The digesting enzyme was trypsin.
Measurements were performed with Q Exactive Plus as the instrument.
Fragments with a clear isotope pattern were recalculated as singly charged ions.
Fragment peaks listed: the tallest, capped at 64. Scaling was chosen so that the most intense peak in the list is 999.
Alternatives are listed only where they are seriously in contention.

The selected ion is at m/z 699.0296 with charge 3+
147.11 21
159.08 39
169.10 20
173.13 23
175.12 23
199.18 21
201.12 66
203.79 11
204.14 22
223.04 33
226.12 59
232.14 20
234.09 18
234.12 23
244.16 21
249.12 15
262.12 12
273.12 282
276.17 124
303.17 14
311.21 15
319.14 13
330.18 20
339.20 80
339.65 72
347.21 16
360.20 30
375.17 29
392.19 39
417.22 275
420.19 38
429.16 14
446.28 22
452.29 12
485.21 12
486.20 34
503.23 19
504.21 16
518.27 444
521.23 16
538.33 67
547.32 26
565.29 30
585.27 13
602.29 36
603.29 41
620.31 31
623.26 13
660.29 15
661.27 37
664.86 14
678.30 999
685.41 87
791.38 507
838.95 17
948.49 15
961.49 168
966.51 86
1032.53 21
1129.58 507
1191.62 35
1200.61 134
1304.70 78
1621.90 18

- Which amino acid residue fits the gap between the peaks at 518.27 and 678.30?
  Here the gap is 160.03, a match for cysteine (C) with carbamidomethylation with its residue mass of 160.03.

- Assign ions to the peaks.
  159.08: b2
169.10: internal AP
173.13: internal TV-CO
175.12: y1
201.12: internal TV
226.12: internal PAG
232.14: y2
234.12: internal NF-CO
249.12: internal FT
262.12: internal NF
273.12: b3
276.17: internal FK
319.14: internal GNF
339.20: internal PAGI
339.65: y7^2
347.21: internal FKA
360.20: y4
375.17: internal IC[Carbamidomethyl]T
392.19: a4
417.22: y5
420.19: b4
446.28: internal VFKA
452.29: internal PAGII
503.23: b5-H2O
504.21: b5-NH3
518.27: y6
521.23: b5
565.29: y12^2
602.29: b6-H2O
620.31: b6
660.29: y7-H2O
661.27: y7-NH3
664.86: y14^2
678.30: y7
791.38: y8
948.49: b9-H2O
961.49: y10
966.51: b9
1032.53: y11
1129.58: y12
1191.62: b12
1200.61: y13
1304.70: b13

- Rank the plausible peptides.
  - TGNFTVFKAPAGIIC[Carbamidomethyl]TGGAGR	99%

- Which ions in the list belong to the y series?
  y1, y2, y4, y5, y6, y7, y8, y10, y11, y12, y13 and y14.